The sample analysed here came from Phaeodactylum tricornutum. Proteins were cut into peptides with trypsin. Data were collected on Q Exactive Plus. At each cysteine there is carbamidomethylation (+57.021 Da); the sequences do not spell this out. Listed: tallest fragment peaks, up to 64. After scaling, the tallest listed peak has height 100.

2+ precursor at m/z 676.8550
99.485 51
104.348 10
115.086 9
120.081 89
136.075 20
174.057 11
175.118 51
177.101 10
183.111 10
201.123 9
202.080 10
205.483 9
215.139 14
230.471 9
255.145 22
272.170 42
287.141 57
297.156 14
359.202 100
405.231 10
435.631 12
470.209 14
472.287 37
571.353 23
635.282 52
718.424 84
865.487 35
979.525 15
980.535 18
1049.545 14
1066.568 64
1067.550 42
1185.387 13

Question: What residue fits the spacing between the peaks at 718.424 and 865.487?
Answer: The two peaks differ by 147.063; this matches phenylalanine (F), residue mass 147.068.

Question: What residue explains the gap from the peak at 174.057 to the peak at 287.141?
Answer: The spacing comes out at 113.084. That corresponds to leucine or isoleucine (L/I), residue mass 113.084.

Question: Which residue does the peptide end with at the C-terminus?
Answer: Arginine [R].

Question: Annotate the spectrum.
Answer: y1 +R 175.118; y2 +P 272.170; y3 +S 359.202; y4 +L 472.287; y5 +V 571.353; y6 +F 718.424; y7 +F 865.487; y8 +N 979.525; y9 +S 1066.568; b1 +(ac)-M 174.057; b2 +I 287.141; b5 +SNF 635.282; y2-NH3 255.145; y9-NH3 1049.545; b4-H2O 470.209; IS-H2O internal 183.111; IS internal 201.123; SN internal 202.080; imm. F 120.081; y8 isotope 980.535

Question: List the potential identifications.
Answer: (ac)-MISNFFVLSPR, 99%

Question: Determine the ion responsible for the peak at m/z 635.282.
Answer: What appears at m/z 635.282 is b5, namely the first 5 residues (MISNF), charge 1+.

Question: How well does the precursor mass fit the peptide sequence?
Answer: Using the theoretical m/z of 676.8552, one obtains an error of -0.3 ppm.

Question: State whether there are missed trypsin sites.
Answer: No site was missed.